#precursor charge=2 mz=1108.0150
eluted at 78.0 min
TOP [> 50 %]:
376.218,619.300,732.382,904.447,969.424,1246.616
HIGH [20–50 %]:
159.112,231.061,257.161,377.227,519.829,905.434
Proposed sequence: SVDDAESHKGWVGDINETQK (90%)
Modifications: none | Elemental formula: C93H143N27O36 | Calculated monoisotopic mass: 2214.0189 Da | Bonds covered: 5 of 19 | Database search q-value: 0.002 | Peptide ends: one end was not made by the enzyme
Marked peaks: [(159.112, "a2"), (231.061, "int(DD)"), (257.161, "y2-H2O"), (376.218, "y3"), (619.300, "y5"), (732.382, "y6"), (904.447, "y8"), (969.424, "b9"), (1246.616, "y11")]

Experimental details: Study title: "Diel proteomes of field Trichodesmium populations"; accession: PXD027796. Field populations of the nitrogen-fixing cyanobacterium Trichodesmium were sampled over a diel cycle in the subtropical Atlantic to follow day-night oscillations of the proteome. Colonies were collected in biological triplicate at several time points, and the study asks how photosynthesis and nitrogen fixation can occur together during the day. Recorded for this sample: organism: Trichodesmium; material: colonies of mixed morphology; setting: open ocean surface, subtropical Atlantic; extract: SDS protein extract, tryptic digest. Proteins were cut into peptides with trypsin. Instrument used: Q Exactive HF.